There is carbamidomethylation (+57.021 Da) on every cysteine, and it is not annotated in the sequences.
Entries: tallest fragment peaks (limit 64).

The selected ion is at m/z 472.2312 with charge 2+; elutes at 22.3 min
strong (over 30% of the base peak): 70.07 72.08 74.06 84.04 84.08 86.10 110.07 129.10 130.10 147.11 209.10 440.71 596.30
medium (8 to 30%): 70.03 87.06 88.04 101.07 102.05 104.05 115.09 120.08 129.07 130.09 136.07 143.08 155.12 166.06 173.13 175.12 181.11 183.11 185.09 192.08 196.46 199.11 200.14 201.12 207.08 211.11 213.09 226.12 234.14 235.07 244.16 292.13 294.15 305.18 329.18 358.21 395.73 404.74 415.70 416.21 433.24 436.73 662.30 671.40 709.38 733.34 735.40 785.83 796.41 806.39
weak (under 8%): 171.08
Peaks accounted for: 147.11 [y1 +K] | 234.14 [y2 +S] | 305.18 [y3 +A] | 433.24 [y4 +Q] | 596.30 [y5 +Y] | 709.38 [y6 +I] | 796.41 [y7 +S] | 235.07 [b2 +M(ox)S] | 129.10 [y1-H2O] | 130.09 [y1-NH3] | 416.21 [y4-NH3] | 171.08 [b2-CH4SO] | 207.08 [a2] | 84.04 [immonium Q-NH3] | 84.08 [immonium K-NH3] | 86.10 [immonium L/I] | 101.07 [immonium Q] | 104.05 [immonium M] | 136.07 [immonium Y]
Top hit: M(ox)SIYQASK
Confidence: secure, 99%
Other contenders: -
Modified residues: oxidation on M1
Elemental formula: C40H66N10O14S
Theoretical neutral mass: 942.4481 Da
Matched intensity: 39%
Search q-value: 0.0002
Organism: Sparus aurata
Precursor neutral mass: 942.448 Da
Residues the ladder does not order: none

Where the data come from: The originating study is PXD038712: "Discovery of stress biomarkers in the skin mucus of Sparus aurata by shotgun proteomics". Organism: Sparus aurata. Sample conditions: material: skin mucus; treatment: hypoxia. Proteins were digested with trypsin. Measured on Q Exactive.